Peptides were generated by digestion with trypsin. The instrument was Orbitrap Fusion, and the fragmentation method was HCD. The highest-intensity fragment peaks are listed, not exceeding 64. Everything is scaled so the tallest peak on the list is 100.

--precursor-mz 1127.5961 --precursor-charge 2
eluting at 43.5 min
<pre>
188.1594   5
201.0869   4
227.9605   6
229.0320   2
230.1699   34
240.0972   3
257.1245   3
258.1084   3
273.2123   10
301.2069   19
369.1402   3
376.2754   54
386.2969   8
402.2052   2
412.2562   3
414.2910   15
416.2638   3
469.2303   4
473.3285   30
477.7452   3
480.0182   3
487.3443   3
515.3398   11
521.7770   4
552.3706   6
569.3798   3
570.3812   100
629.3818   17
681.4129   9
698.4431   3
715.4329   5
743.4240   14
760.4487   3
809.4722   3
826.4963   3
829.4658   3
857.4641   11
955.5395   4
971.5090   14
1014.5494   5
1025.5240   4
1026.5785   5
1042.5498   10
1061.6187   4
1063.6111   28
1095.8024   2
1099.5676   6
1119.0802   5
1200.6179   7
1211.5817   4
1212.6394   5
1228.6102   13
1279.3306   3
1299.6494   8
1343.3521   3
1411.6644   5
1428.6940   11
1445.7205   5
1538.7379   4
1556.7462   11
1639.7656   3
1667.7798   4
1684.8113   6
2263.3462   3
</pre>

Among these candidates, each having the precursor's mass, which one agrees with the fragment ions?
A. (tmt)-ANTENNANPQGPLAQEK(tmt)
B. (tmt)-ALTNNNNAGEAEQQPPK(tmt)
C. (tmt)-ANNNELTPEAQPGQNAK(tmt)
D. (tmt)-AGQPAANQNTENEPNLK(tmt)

The answer is B. Matching b and y ions: 2 for A, 22 for B, 2 for C and 2 for D.

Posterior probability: 0.99
Annotation:
* 376.2754 = y1
* 473.3285 = y2
* 570.3812 = y3
* 698.4431 = y4
* 826.4963 = y5
* 955.5395 = y6
* 1026.5785 = y7
* 1212.6394 = y9
* 301.2069 = b1
* 414.2910 = b2
* 515.3398 = b3
* 629.3818 = b4
* 743.4240 = b5
* 857.4641 = b6
* 971.5090 = b7
* 1042.5498 = b8
* 1099.5676 = b9
* 1228.6102 = b10
* 1299.6494 = b11
* 1428.6940 = b12
* 1556.7462 = b13
* 1684.8113 = b14
* 552.3706 = y3-18
* 681.4129 = y4-17
* 809.4722 = y5-17
* 1025.5240 = b8-17
* 1211.5817 = b10-17
* 1411.6644 = b12-17
* 1538.7379 = b13-18
* 1667.7798 = b14-17
* 273.2123 = a1
* 386.2969 = a2
* 487.3443 = a3
* 715.4329 = a5
* 1014.5494 = a8
* 1200.6179 = a10
* 1119.0802 = prec-17^2+
* 201.0869 = int EA
* 240.0972 = int EQ-18
* 257.1245 = int QQ
* 258.1084 = int EQ
* 230.1699 = intact tag